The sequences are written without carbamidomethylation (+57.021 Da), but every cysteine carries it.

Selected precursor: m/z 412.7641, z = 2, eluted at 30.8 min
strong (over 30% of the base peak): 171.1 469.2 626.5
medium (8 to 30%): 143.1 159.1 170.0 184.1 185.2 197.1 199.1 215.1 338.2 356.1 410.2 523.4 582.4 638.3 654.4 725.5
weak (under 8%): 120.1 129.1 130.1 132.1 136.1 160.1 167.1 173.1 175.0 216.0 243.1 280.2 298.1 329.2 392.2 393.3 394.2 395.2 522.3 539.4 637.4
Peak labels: y1 at 185.2, y2 at 298.1, y4 at 539.4, y5 at 626.5, y6 at 725.5, b2 at 199.1, y1-H2O at 167.1, y2-H2O at 280.2, y3-H2O at 393.3, a2 at 171.1
Shortlist:
1. VVSQLLR[Label:13C(6)15N(4)], 50%
2. VVSQLIR[Label:13C(6)15N(4)], 50%
Mass alone cannot separate the I and L versions.
Measured neutral mass: 823.514 Da

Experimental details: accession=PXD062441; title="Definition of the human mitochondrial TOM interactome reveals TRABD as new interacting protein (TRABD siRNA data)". Sampled organism(s): Homo sapiens. The sample was digested using trypsin. Instrument: Orbitrap Ascend (fragmentation by HCD). Fragment masses are of low resolution, good to about 0.5 m/z.